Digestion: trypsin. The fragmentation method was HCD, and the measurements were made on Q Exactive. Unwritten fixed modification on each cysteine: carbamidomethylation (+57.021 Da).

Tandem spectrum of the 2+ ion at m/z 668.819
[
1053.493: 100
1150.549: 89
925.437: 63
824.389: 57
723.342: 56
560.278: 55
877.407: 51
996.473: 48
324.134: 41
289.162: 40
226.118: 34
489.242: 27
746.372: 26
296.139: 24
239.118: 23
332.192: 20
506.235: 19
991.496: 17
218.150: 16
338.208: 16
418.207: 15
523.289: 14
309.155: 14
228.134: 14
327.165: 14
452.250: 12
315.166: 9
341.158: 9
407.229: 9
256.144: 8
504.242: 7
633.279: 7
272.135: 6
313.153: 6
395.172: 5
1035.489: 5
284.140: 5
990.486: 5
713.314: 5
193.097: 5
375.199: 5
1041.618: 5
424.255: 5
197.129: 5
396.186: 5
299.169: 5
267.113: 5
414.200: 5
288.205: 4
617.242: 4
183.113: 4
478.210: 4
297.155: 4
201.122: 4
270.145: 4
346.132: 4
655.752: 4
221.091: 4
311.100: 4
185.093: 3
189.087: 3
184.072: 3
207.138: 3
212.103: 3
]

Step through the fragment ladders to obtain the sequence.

Charge 2+ and m/z 668.819 put the neutral mass of the precursor at 1335.623 Da.

The y ladder begins at 19.018 (water plus a proton) and is read from the C-terminus:
y? 289.162: +270.144 = possibly N + R (order not shown)
y? 418.207: +129.045 = E
y? 489.242: +71.035 = A
y? 560.278: +71.036 = A
y? 723.342: +163.064 = Y
y? 824.389: +101.047 = T
y? 925.437: +101.048 = T
y? 996.473: +71.036 = A
y? 1053.493: +57.020 = G
y? 1150.549: +97.056 = P
Delta (MH+ - last y): 186.08 = W

Reading from the N-terminal end, the b series starts at a proton (1.007):
b2 284.140: +283.133 = possibly P + W (order not shown)
b3 341.158: +57.018 = G

Result: WPGATTYAAE<gap 270.144>, incomplete where a mass is shown.

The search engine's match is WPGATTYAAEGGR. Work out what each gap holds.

270.144 = GGR (calculated 270.144)
The whole peptide comes to 1335.621 Da, against 1335.623 measured.

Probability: 99%
Annotation: y11 (1053.493) | y12 (1150.549) | y9 (925.437) | y8 (824.389) | y7 (723.342) | y6 (560.278) | y10 (996.473) | y3 (289.162) | internal PGA (226.118) | y5 (489.242) | y4 (418.207) | internal PGAT (327.165) | b3 (341.158) | a2 (256.144) | y3-NH3 (272.135) | y11-H2O (1035.489) | b2 (284.140)
Probably mixed in: GSNSLMLEEAER, 2+, precursor 668.32. Ions: y3 (375.199) | y4 (504.242) | y5 (633.279) | y6 (746.372) | y7 (877.407) | y8 (990.486)